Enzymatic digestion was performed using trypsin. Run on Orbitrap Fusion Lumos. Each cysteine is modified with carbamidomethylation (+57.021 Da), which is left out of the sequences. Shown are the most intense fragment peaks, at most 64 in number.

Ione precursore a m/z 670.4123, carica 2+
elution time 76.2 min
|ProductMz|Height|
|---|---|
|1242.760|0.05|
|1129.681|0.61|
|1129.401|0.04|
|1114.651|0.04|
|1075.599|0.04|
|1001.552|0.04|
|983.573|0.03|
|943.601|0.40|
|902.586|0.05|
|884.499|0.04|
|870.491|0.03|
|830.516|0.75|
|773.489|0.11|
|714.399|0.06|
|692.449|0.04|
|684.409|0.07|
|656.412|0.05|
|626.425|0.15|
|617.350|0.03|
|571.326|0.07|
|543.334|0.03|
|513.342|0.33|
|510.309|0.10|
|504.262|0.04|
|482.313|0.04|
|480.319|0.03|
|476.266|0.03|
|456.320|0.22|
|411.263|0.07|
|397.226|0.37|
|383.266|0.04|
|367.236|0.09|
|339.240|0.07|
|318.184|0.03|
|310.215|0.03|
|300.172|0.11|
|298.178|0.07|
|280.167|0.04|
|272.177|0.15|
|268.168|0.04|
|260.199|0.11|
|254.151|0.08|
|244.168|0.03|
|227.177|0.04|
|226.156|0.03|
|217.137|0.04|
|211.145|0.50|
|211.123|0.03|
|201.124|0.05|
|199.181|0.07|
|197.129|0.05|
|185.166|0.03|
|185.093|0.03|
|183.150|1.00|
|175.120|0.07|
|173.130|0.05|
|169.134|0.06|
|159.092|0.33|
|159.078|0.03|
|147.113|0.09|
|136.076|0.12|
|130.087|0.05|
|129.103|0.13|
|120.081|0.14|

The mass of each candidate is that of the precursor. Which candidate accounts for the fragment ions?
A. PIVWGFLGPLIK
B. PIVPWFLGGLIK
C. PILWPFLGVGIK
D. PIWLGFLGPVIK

PIWLGFLGPVIK, listed as D.

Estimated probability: 99%
What each peak is:
120.081  imm(F)
129.103  y1-H2O
130.087  y1-NH3
147.113  y1
159.092  imm(W)
169.134  int(PV-CO)
183.150  a2
197.129  int(PV)
211.145  b2
254.151  int(GPV)
260.199  y2
268.168  int(LGP)
272.177  int(IW-CO)
300.172  int(IW)
310.215  int(PVI)
318.184  int(LGF)
367.236  int(LGPV)
397.226  b3
456.320  y4
482.313  a4
504.262  int(WLGF)
510.309  b4
513.342  y5
626.425  y6
714.399  b6
773.489  y7
830.516  y8
884.499  b8
943.601  y9
1129.681  y10
1242.760  y11